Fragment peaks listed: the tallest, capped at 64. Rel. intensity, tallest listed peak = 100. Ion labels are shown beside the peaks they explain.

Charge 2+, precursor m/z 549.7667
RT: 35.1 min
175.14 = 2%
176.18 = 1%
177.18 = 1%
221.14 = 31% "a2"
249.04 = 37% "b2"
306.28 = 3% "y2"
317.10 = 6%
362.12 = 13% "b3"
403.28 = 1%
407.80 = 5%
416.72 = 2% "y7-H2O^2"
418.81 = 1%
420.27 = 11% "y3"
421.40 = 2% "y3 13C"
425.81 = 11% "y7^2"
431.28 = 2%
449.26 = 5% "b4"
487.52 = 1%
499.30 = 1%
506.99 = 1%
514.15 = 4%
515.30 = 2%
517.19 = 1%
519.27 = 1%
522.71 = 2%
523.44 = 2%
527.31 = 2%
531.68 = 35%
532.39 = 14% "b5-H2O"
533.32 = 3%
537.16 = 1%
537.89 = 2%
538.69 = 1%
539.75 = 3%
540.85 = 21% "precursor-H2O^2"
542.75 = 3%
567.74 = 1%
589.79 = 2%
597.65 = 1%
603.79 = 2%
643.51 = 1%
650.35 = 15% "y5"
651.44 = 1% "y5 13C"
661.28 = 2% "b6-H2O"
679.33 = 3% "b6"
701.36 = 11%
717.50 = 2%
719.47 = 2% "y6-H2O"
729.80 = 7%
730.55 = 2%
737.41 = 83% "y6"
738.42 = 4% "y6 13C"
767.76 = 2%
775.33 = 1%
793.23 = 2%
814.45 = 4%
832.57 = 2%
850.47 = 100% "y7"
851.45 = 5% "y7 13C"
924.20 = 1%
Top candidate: TFISTENMR
Match confidence: very high
Modifications: none
Mass error: +1.2 ppm
Explained intensity: 75%
Bonds covered: 5 of 8
Residues the ladder does not order: T1-F2, T5-E6, M8-R9

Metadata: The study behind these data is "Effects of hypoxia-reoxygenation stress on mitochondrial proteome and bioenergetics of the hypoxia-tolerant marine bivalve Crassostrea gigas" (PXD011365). Sample source (organism): Magallana gigas. Sample details: material: gill mitochondria. The digestion used trypsin. Precursor fragmentation: CID. The fragment scans are low resolution (about ±0.5 m/z).